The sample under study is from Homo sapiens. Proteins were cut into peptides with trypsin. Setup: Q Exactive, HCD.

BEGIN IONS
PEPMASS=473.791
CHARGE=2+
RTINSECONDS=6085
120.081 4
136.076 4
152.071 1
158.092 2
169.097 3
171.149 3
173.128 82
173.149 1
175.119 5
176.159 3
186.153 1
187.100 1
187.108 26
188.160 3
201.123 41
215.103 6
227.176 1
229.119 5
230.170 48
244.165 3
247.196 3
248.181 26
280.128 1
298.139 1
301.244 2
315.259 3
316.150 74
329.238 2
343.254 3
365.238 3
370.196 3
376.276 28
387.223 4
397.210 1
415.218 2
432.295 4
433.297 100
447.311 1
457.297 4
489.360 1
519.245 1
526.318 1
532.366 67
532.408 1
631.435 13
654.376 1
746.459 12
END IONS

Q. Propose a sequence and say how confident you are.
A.
  SLDVVGK[TMT6plex], 98%

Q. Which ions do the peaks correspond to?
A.
a2: 173.128
internal DV-CO: 187.108
b2: 201.123
internal DV: 215.103
internal LD: 229.119
intact tag: 230.170
b3-H2O: 298.139
b3: 316.150
y1: 376.276
a4: 387.223
b4-H2O: 397.210
b4: 415.218
y2: 433.297
y3: 532.366
y4: 631.435
y5: 746.459

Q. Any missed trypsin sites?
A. No, none.

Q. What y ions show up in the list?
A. y1, y2, y3, y4 and y5.

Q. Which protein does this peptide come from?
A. 5'-AMP-activated protein kinase catalytic subunit alpha-2 (PRKAA2, P54646), residues 54 to 60 (other genes whose proteins hold it: 1).